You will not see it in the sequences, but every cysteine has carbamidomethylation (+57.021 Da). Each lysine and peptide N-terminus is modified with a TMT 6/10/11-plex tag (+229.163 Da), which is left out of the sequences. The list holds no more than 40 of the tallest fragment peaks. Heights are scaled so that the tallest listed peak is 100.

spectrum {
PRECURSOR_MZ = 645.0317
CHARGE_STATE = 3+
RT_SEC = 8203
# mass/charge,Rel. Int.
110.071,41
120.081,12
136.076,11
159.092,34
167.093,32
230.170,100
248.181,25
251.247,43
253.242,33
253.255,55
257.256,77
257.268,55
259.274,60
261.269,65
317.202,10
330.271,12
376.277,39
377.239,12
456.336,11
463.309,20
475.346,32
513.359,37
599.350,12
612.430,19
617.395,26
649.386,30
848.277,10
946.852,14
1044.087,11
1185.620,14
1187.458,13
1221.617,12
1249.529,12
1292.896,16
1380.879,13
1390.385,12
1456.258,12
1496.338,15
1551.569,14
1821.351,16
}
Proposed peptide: LIGVQGDSEGVWSK
Chance of being right: 0.99
Mods: only the fixed ones | Molecular formula: C81[13C]8H143N19[15N]2O26 | Error: +0.5 ppm | Matched intensity: 28% | Neutral mass: 1932.073 Da | Order not fixed by the main ion series: L1-I2, Q5-G10
Assigned peaks: y1 +K at 376.277, y2 +S at 463.309, y3 +W at 649.386, b2 +LI at 456.336, b3 +G at 513.359, b4 +V at 612.430, b10 at 1185.620, Imm-W at 159.092, whole tag at 230.170

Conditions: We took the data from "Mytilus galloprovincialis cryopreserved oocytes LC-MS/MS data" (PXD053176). The specimen is from Mytilus galloprovincialis. Conditions of this sample: material: oocytes; multiplexed conditions: seawater control, DMSO 1.5 M, ethylene glycol 1.5 M, each cryoprotectant with flash freezing or monitored slow freezing; fraction: 6. Digestion was done with trypsin. Acquisition instrument: LTQ Orbitrap Elite.